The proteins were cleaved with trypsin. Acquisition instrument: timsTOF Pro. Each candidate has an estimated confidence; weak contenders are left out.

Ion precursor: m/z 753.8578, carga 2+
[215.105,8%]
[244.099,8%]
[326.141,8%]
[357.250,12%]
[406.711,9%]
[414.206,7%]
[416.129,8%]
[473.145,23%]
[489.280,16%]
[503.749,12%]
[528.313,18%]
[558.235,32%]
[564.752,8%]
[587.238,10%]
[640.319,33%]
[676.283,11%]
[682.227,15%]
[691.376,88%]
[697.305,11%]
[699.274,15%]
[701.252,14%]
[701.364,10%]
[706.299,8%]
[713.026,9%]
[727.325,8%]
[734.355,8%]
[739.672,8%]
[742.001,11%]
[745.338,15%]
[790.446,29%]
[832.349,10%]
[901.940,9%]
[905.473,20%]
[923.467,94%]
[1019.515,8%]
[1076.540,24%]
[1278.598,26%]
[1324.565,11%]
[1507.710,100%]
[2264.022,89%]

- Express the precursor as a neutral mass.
  1505.701 Da, where the mass equals 2 times (m/z − 1.00728).

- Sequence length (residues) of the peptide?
  Peptide length = 14 residues.

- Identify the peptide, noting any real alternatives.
  EVDSGNDVYGNPIK
Est. probability: 0.99

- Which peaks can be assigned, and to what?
  y3 = 357.250, y5 = 528.313, y6 = 691.376, parent-NH3++ = 745.338, y7 = 790.446, y8 = 905.473, y9 = 1019.515, y10 = 1076.540, y12 = 1278.598

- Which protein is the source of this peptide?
  Metalloproteinase inhibitor 2 (timp2a, A0A8C9X7C2, Sander lucioperca), residues 56 to 69.